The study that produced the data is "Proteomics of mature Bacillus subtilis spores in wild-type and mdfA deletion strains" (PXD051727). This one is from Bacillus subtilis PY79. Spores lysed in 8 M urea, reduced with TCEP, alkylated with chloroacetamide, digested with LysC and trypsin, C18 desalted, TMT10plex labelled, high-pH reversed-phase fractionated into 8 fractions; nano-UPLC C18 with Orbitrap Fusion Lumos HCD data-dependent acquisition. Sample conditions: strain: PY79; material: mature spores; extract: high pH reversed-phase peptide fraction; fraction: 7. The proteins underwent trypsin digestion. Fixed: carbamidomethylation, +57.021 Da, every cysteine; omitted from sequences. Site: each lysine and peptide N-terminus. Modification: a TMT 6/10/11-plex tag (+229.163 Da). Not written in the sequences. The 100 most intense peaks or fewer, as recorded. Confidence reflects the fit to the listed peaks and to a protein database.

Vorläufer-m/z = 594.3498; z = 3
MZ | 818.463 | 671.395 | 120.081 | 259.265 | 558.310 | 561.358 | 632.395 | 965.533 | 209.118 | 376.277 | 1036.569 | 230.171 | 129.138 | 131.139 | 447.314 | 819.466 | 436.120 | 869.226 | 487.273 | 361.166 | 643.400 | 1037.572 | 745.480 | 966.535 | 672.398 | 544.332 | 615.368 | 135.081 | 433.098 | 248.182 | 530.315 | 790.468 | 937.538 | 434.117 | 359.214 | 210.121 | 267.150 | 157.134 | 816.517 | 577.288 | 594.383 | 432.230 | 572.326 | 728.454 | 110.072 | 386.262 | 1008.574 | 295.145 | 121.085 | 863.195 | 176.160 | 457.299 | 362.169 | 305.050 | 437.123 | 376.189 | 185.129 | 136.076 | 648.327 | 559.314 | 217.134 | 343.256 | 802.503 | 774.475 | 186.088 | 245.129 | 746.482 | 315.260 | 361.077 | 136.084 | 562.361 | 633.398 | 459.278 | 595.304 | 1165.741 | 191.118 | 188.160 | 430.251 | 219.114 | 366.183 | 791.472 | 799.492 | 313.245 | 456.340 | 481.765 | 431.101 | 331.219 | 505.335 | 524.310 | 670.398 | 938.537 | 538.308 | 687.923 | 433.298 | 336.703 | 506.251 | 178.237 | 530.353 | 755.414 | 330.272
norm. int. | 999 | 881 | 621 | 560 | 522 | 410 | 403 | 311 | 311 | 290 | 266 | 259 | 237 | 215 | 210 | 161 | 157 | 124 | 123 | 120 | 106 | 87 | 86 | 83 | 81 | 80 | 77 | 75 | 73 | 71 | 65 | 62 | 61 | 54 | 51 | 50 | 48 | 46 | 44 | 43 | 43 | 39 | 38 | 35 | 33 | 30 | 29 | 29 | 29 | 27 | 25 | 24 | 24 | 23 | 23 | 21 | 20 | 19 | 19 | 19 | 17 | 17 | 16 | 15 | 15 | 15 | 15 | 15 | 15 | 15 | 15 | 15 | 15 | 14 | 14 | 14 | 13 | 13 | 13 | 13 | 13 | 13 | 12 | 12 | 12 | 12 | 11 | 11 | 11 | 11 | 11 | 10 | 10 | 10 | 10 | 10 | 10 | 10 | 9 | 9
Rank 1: EQAIFFAIANAK (99%)
Modified residues: only the fixed ones | Chemical formula: C78[13C]8H135N17[15N]2O21 | Calculated mass: 1780.0289 Da | Protein: UDP-N-acetylmuramoyl-L-alanyl-D-glutamate--2,6-diaminopimelate ligase (murE, Q03523) | Position in protein: 438-449 | Species: Bacillus subtilis | Neutral mass: 1780.028 Da | Order taken from the database: none
Peak annotations: 376.277 is y1, 447.314 is y2, 561.358 is y3, 632.395 is y4, 745.480 is y5, 816.517 is y6, 359.214 is b1, 487.273 is b2, 558.310 is b3, 671.395 is b4, 818.463 is b5, 965.533 is b6, 1036.569 is b7, 544.332 is y3-NH3, 615.368 is y4-NH3, 728.454 is y5-NH3, 799.492 is y6-NH3, 331.219 is a1, 459.278 is a2, 530.315 is a3, 643.400 is a4, 790.468 is a5, 937.538 is a6, 1008.574 is a7, 157.134 is AI-CO internal, 185.129 is AI internal, 186.088 is AN internal, 191.118 is FA-CO internal, 219.114 is FA internal, 267.150 is FF-CO internal, 295.145 is FF internal, 366.183 is FFA internal, 120.081 is F immonium, 230.171 is intact tag, 129.138 is tag reporter, 131.139 is tag reporter, 121.085 is F immonium 13C, 559.314 is b3 13C, 562.361 is y3 13C, 633.398 is y4 13C, 672.398 is b4 13C, 746.482 is y5 13C, 791.472 is a5 13C, 819.466 is b5 13C, 938.537 is a6 13C, 966.535 is b6 13C, 1037.572 is b7 13C